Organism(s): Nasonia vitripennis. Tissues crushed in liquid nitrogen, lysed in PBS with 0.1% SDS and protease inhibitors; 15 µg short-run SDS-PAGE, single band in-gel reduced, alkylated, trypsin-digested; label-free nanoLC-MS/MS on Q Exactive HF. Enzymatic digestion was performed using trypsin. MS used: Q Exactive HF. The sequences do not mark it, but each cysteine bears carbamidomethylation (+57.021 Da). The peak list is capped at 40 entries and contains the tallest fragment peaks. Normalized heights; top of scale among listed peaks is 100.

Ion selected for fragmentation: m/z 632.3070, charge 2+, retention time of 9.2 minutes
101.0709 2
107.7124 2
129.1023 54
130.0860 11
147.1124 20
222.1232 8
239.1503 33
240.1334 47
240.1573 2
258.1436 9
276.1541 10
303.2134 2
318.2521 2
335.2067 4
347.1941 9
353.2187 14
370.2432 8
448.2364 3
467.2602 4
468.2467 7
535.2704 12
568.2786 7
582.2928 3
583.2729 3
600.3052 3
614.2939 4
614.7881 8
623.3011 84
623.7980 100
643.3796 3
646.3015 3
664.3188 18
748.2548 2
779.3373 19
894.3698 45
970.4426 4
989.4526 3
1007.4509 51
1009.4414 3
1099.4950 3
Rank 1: QKIDDESTAEK
Confidence in the match: 99%
Formula: C51H86N14O23
Theoretical neutral mass: 1262.5990 Da
Precursor error: +0.3 ppm
Cleavages seen: 10 of 10
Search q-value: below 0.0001
From protein: Enolase-phosphatase E1 (A0A7M7Q3N3)
Taxon: Nasonia vitripennis
Residues whose order the peaks leave open: none
What each peak is:
* 101.0709 = a1
* 129.1023 = y1-H2O
* 130.0860 = y1-NH3
* 147.1124 = y1
* 239.1503 = b2-H2O
* 240.1334 = b2-NH3
* 258.1436 = y2-H2O
* 276.1541 = y2
* 347.1941 = y3
* 353.2187 = b3-NH3
* 370.2432 = b3
* 448.2364 = y4
* 467.2602 = b4-H2O
* 468.2467 = b4-NH3
* 535.2704 = y5
* 568.2786 = y10²⁺
* 582.2928 = b5-H2O
* 583.2729 = b5-NH3
* 600.3052 = b5
* 623.3011 = precursor-H2O²⁺
* 623.7980 = precursor-NH3²⁺
* 646.3015 = y6-H2O
* 664.3188 = y6
* 779.3373 = y7
* 894.3698 = y8
* 970.4426 = b9-H2O
* 989.4526 = y9-H2O
* 1007.4509 = y9
* 1099.4950 = b10-H2O